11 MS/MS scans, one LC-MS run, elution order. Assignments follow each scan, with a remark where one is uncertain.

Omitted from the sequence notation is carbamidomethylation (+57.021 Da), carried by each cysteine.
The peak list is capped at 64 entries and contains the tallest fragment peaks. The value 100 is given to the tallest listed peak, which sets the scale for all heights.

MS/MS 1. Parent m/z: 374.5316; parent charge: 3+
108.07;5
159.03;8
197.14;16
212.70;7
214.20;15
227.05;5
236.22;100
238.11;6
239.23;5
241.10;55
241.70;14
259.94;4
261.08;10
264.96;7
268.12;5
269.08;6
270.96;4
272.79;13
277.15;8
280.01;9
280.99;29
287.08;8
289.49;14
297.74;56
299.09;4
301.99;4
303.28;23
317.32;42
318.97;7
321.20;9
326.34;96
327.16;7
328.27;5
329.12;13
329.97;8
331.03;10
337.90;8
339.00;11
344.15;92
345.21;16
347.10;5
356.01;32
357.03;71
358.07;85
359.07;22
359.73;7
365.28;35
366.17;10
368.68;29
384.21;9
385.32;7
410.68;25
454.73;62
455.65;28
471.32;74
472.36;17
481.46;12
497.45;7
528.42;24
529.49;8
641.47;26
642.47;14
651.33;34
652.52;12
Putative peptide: GRP[+15.9949]GPP[+15.9949]GPAGAR (prob. 0.75)
Measured neutral mass: 1120.573 Da
Interpreted peaks: y3 303.28 | y5 471.32 | y5²⁺ 236.22 | y6 528.42 | y6²⁺ 264.96 | y7 641.47 | y7²⁺ 321.20 | y10²⁺ 454.73 | b2 214.20 | b4 384.21 | b5 481.46 | b6²⁺ 297.74 | b7 651.33 | b7²⁺ 326.34 | b2-NH3 197.14 | b7-H2O²⁺ 317.32 | precursor-H2O³⁺ 368.68 | y5+i 472.36 | y6+i 529.49 | y7+i 642.47 | b7+i 652.52

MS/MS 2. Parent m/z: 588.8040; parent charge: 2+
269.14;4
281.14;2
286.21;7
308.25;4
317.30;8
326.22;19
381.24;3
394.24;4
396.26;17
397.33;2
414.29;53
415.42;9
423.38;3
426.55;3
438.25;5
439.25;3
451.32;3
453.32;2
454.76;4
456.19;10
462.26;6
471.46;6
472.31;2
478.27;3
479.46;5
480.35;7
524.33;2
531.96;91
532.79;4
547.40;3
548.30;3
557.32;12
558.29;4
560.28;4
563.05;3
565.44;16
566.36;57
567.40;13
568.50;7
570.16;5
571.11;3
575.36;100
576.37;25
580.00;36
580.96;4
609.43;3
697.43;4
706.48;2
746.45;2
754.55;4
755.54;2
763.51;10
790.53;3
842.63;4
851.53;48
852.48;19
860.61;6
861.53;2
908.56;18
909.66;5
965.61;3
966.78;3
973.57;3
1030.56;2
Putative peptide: GGPGGPGLP[+15.9949]GPP[+15.9949]GK (prob. 0.75)
Measured neutral mass: 1175.593 Da
Interpreted peaks: y3 317.30 | y4 414.29 | y5 471.46 | y7 697.43 | y8 754.55 | y9 851.53 | y10 908.56 | y11 965.61 | y12²⁺ 531.96 | b4 269.14 | b5 326.22 | b6 423.38 | b7 480.35 | b9 706.48 | b10 763.51 | b11 860.61 | b12 973.57 | b13 1030.56 | y4-H2O 396.26 | y5-H2O 453.32 | y6-H2O 566.36 | b5-H2O 308.25 | b7-H2O 462.26 | b8-H2O 575.36 | a8 565.44 | precursor-H2O²⁺ 580.00 | y4+i 415.42 | y5+i 472.31 | b8-H2O+i 576.37 | y8+i 755.54 | y9+i 852.48 | b11+i 861.53 | y10+i 909.66

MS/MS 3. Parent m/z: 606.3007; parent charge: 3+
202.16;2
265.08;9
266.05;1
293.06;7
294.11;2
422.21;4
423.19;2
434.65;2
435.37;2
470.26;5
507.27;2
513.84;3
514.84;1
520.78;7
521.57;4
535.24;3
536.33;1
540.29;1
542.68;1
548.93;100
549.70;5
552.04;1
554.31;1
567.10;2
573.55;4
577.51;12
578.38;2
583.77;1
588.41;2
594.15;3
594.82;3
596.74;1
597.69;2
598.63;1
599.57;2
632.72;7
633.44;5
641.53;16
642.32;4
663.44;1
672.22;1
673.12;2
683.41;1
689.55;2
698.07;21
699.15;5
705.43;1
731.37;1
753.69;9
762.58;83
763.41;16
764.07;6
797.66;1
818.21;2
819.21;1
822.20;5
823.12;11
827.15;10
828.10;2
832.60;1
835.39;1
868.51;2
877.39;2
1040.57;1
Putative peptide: YEELQITAGQHGDNLK selected as M+1 (prob. 0.99)
Calculated mass: 1814.8799 Da | Measured neutral mass: 1815.880 Da (M+1 peak) | Residues the ladder does not order: G9-K16
Interpreted peaks: y8²⁺ 434.65 | y9²⁺ 470.26 | y10²⁺ 520.78 | y11²⁺ 577.51 | y12²⁺ 641.53 | y13²⁺ 698.07 | y14²⁺ 762.58 | y15²⁺ 827.15 | b2 293.06 | b3 422.21 | b4 535.24 | a2 265.08 | y14-H2O²⁺ or y14-NH3²⁺ 753.69 | b4+i 536.33

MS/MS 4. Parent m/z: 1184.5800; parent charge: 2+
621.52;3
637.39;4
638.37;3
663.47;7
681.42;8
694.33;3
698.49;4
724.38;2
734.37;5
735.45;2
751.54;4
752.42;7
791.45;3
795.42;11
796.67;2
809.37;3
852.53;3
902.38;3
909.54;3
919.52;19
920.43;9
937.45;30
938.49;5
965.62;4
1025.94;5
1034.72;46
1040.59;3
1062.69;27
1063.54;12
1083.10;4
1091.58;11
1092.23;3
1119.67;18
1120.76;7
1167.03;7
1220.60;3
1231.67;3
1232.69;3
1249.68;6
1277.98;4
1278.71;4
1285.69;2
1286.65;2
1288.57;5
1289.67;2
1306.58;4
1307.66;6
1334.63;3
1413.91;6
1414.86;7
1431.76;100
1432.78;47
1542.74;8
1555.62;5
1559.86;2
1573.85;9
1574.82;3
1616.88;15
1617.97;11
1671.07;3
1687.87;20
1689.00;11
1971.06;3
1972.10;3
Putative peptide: GEGGPP[+15.9949]GIAGQPGGTGPP[+15.9949]GPP[+15.9949]GPQGVK (prob. 0.45); else GEGGPP[+15.9949]GIAGQPGGTGPP[+15.9949]GPPGP[+15.9949]QGVK (prob. 0.20)
Measured neutral mass: 2367.145 Da
Interpreted peaks (top candidate): y7 698.49 | y8 795.42 | y9 852.53 | y10 965.62 | y11 1062.69 | y12 1119.67 | y13 1220.60 | y16 1431.76 | y17 1559.86 | y18 1616.88 | y19 1687.87 | y22 1971.06 | y23²⁺ 1034.72 | b8 681.42 | b9 752.42 | b10 809.37 | b11 937.45 | b13 1091.58 | b15 1249.68 | b16 1306.58 | b19 1573.85 | y16-H2O 1413.91 | y16-NH3 1414.86 | y17-NH3 1542.74 | b8-H2O 663.47 | b9-H2O 734.37 | b10-H2O 791.45 | b11-H2O 919.52 | b15-H2O 1231.67 | b16-H2O 1288.57 | a9 724.38 | a11 909.54 | a16 1278.71 | b9-H2O+i 735.45 | b11+i 938.49 | y11+i 1063.54 | y12+i 1120.76 | y16+i 1432.78 | b19+i 1574.82 | y18+i 1617.97 | y19+i 1689.00 | y22+i 1972.10

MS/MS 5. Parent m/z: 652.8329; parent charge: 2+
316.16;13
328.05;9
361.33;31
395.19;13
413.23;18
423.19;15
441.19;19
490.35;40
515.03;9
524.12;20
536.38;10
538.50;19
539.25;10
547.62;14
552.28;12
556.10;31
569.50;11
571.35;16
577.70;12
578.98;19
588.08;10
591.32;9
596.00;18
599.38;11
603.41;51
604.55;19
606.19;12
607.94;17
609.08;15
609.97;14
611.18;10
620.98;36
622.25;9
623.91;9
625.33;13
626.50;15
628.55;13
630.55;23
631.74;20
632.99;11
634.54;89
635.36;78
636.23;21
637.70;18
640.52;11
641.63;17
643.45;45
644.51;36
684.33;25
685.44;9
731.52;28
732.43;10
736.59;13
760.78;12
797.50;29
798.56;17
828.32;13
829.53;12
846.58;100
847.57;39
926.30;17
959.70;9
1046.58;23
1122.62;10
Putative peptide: EESLDQLETLK (prob. 0.99)
Calculated mass: 1303.6507 Da | Measured neutral mass: 1303.651 Da | Peptide ends: one end was not made by the enzyme | Residues the ladder does not order: T9-K11
Interpreted peaks: y3 361.33 | y4 490.35 | y5 603.41 | y6 731.52 | y7 846.58 | y8 959.70 | y9 1046.58 | b4-H2O 441.19 | b6-H2O 684.33 | b7-H2O 797.50 | precursor-H2O²⁺ 643.45 | y5+i 604.55 | b6-H2O+i 685.44 | y6+i 732.43 | b7-H2O+i 798.56 | y7+i 847.57

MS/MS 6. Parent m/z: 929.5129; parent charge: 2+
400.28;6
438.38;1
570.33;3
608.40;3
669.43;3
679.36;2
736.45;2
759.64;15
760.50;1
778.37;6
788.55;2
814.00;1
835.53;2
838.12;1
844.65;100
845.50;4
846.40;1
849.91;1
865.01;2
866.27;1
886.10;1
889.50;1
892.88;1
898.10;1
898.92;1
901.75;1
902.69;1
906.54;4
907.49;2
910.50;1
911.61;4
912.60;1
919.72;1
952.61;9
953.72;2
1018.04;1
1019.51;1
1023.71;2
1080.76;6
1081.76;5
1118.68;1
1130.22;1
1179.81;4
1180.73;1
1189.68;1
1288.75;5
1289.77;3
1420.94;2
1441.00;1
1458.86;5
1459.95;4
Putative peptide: GLP[+15.9949]GPP[+15.9949]GAVGAP[+15.9949]GIVGIPQR (prob. 0.70)
Measured neutral mass: 1857.011 Da
Interpreted peaks: y3 400.28 | y5 570.33 | y6 669.43 | y9 952.61 | y11 1080.76 | y12 1179.81 | y16²⁺ 759.64 | y18²⁺ 844.65 | b7 608.40 | b8 679.36 | b9 778.37 | b10 835.53 | b11 906.54 | b14 1189.68 | b15 1288.75 | b17 1458.86 | b11+i 907.49 | y9+i 953.72 | y11+i 1081.76 | y12+i 1180.73 | b17+i 1459.95

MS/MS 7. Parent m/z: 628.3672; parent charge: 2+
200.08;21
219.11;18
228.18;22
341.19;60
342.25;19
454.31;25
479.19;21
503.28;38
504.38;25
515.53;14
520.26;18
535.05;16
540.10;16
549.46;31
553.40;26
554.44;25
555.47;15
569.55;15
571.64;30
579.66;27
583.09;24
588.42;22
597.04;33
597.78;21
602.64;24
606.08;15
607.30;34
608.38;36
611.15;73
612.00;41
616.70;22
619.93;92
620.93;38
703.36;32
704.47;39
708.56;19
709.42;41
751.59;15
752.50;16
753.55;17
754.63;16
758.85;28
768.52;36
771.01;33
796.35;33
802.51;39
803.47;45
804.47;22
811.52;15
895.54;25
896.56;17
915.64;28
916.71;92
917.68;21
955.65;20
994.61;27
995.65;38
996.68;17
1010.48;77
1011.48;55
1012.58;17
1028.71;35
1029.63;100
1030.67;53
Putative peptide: NIIIVAEGAIDK (prob. 0.99)
Calculated mass: 1254.7184 Da | Measured neutral mass: 1254.720 Da | Peptide ends: one end was not made by the enzyme | Residues the ladder does not order: A6-E7, G8-I10, D11-K12
Interpreted peaks: y5 503.28 | y7 703.36 | y8 802.51 | y9 915.64 | y10 1028.71 | y11²⁺ 571.64 | b2 228.18 | b3 341.19 | b4 454.31 | b5 553.40 | b7 753.55 | b10 994.61 | a2 200.08

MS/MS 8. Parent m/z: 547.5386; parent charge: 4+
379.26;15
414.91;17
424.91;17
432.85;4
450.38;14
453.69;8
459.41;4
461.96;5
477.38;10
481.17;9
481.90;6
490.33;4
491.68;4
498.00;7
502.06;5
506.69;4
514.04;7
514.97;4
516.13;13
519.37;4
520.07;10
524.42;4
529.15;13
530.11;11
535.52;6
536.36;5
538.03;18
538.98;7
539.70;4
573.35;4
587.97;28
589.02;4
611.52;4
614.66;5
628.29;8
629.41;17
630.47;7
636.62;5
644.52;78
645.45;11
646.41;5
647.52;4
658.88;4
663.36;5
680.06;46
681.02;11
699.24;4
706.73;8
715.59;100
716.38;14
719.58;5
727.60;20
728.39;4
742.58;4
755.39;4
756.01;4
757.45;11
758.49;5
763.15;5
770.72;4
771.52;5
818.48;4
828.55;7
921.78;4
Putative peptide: KEEELQAALSRLDDEIAQK selected as M+1 (prob. 0.99)
Calculated mass: 2185.1226 Da | Measured neutral mass: 2186.125 Da (M+1 peak) | Residues the ladder does not order: K1-E4, S10-L12, D13-E15, I16-K19
Interpreted peaks: y4 459.41 | y7 818.48 | y10²⁺ 587.97 | y11²⁺ 644.52 | y12²⁺ 680.06 | y12³⁺ 453.69 | y13²⁺ 715.59 | y13³⁺ 477.38 | y14³⁺ 520.07 | b4 516.13 | b5 629.41 | b6 757.45 | b6²⁺ 379.26 | b7²⁺ 414.91 | b8²⁺ 450.38 | b5+i 630.47 | b6+i 758.49

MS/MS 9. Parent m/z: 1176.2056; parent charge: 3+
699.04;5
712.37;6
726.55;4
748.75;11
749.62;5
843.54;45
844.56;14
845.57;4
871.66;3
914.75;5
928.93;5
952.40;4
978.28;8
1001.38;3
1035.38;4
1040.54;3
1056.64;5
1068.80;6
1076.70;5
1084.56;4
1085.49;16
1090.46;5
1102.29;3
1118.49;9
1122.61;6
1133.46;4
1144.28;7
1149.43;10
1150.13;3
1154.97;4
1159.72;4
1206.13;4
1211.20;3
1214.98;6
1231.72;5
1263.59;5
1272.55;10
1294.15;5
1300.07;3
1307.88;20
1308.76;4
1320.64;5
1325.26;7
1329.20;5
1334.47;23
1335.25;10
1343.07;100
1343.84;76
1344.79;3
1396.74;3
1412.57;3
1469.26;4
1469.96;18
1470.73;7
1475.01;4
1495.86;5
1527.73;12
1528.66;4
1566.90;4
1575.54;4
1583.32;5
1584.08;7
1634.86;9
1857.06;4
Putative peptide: NHEEEMRDLQNVSTGDVNVEMNAAPGVDLTEL (prob. 0.90)
Calculated mass: 3525.5988 Da | Measured neutral mass: 3525.595 Da | Peptide ends: one end was not made by the enzyme | Residues the ladder does not order: N1-N11, S13-V17, N18-V19, M21-A24, P25-V27, D28-L29, T30-L32
Interpreted peaks: y8 843.54 | b11 1396.74 | b12²⁺ 748.75 | b17²⁺ 978.28 | b19²⁺ 1084.56 | b20²⁺ 1149.43 | b24²⁺ 1343.07 | b27²⁺ 1469.26 | b29²⁺ 1583.32 | y8+i 844.56

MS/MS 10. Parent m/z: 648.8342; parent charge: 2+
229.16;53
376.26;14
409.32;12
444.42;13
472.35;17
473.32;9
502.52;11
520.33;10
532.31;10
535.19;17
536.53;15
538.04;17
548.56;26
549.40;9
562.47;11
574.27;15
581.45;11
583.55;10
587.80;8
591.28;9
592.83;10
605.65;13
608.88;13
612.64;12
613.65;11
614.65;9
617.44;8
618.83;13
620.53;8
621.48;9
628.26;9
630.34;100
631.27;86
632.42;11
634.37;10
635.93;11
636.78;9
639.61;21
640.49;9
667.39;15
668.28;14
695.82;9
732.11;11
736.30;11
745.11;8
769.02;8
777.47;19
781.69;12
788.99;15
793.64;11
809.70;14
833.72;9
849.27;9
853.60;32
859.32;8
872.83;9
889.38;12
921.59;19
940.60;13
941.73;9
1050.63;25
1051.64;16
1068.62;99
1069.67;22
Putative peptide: VYIGSFWSQPL (prob. 0.99)
Calculated mass: 1295.6550 Da | Measured neutral mass: 1295.654 Da | Peptide ends: one end was not made by the enzyme | Residues the ladder does not order: V1-I3, G4-S5, P10-L11
Interpreted peaks: y2 229.16 | y4 444.42 | y5 630.34 | y6 777.47 | y8 921.59 | b3 376.26 | b5 520.33 | b6 667.39 | b7 853.60 | b8 940.60 | b9 1068.62 | b9-H2O 1050.63 | b8+i 941.73 | b9-H2O+i 1051.64 | b9+i 1069.67

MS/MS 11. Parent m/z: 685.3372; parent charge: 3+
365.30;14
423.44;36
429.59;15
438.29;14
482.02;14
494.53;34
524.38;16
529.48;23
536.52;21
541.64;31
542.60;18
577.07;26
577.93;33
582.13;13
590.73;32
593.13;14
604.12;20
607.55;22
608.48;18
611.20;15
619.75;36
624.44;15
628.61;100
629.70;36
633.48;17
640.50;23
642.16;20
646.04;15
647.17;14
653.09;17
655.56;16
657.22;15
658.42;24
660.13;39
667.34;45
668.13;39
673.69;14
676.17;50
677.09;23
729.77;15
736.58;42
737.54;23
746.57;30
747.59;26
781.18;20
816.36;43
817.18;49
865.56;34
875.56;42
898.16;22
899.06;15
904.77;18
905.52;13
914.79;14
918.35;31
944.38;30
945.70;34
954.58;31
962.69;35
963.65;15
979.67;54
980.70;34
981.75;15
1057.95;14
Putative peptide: DLEM[+15.9949]QIESLNEELAYLK (prob. 0.99)
Calculated mass: 2052.9925 Da | Measured neutral mass: 2052.990 Da | Peptide ends: one end was not made by the enzyme | Residues the ladder does not order: D1-Q5, S8-L9
Interpreted peaks: y3 423.44 | y4 494.53 | y5 607.55 | y6 736.58 | y7 865.56 | y8 979.67 | y10²⁺ 590.73 | b5 633.48 | b6 746.57 | b7 875.56 | b11²⁺ 660.13 | b13²⁺ 781.18 | b14²⁺ 816.36 | b15²⁺ 898.16 | b16²⁺ 954.58 | b9-H2O²⁺ 529.48 | b16-H2O²⁺ 945.70 | b8 or y8-NH3 962.69 | y6+i 737.54 | y8+i 980.70

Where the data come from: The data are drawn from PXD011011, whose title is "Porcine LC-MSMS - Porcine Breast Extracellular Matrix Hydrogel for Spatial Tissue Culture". This one is from Sus scrofa domesticus. Breast fatty tissue homogenised, defatted, decellularised with Triton X-100 or CHAPSO plus lipase, lyophilised; ECM proteins extracted with NaCl and urea/thiourea gradient, pooled, dialysed; LC-MS/MS on LTQ Orbitrap Elite. Sample details: material: decellularized breast fatty tissue extracellular matrix. Digestion protease: trypsin. MS used: LTQ Orbitrap Elite. Fragment tolerance: 0.5 m/z.